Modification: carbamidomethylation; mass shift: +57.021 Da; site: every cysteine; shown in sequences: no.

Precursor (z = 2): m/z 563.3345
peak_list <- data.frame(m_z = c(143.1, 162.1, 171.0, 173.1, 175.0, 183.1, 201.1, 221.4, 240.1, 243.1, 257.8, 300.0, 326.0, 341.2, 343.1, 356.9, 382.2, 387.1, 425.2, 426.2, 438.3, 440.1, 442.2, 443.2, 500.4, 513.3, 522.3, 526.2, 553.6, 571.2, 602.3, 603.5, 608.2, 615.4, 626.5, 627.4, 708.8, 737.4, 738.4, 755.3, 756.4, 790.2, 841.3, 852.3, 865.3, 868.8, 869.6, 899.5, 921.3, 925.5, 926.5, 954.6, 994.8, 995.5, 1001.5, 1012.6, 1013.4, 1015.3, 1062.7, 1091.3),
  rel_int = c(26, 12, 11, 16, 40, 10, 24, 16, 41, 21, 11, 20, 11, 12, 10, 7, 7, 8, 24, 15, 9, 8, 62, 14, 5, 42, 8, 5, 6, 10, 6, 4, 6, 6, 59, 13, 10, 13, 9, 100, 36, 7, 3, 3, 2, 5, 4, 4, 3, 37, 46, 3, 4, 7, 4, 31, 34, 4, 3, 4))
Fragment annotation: a2 at 173.1, y1 at 175.0, b2-H2O at 183.1, b2 at 201.1, b3-H2O at 240.1, a4 at 343.1, y4-NH3 at 425.2, y4 at 442.2, y4+i at 443.2, y5 at 513.3, y6-H2O at 608.2, y6 at 626.5, y6+i at 627.4, y7-H2O at 737.4, y7 at 755.3, y7+i at 756.4, y9 at 925.5, y10-NH3 at 995.5, y10 at 1012.6
Likeliest peptide: ISGIELAPGLR (high)
Modified residues: none | Chemical formula: C50H88N14O15 | Theoretical neutral mass: 1124.6554 Da | Bonds covered: 7 of 10 | Organism: Danio rerio | Neutral mass: 1124.654 Da | Order taken from the database: G3-I4, P8-L10

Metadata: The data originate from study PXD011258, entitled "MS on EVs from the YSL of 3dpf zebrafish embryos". Sample organism: Danio rerio. The digestion used trypsin. Instrument and fragmentation method: LTQ Orbitrap, HCD. Fragment masses are of low resolution, good to about 0.5 m/z.